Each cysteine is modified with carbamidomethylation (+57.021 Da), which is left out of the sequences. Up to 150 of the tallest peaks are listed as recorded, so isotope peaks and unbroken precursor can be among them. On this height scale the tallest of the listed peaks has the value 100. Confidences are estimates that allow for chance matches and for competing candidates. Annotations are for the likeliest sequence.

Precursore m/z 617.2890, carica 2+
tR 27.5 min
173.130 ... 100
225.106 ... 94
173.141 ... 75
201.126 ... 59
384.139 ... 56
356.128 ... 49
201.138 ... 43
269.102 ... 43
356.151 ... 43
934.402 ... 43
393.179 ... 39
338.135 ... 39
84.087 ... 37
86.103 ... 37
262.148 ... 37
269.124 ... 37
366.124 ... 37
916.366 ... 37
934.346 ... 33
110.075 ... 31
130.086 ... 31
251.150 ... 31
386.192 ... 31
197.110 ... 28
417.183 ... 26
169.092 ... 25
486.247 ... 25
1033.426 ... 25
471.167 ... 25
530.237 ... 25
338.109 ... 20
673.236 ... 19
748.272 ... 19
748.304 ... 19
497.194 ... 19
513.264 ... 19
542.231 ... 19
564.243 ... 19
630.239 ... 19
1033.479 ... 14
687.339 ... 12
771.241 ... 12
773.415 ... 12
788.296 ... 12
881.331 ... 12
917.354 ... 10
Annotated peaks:
ion	m/z
imm. H	110.075
y1-NH3	130.086
a2	173.130
b2	201.126
y2	262.148
int HMD	384.139
y3	393.179
int SHMD	471.167
y4	530.237
int WMSH	542.231
y6	748.304
y7-H2O	916.366
y7-NH3	917.354
y7	934.402
y8	1033.479
Possible peptides:
#1 SLVWMSHMDK (near certain)
Molecular formula: C54H84N14O15S2; Matched intensity: 36%; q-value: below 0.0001; Protein: GMP synthase [glutamine-hydrolyzing] (guaA, O25165); Organism: Helicobacter pylori; Measured neutral mass: 1232.563 Da

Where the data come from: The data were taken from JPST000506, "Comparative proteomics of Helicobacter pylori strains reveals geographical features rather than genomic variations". Peptides were generated by digestion with trypsin.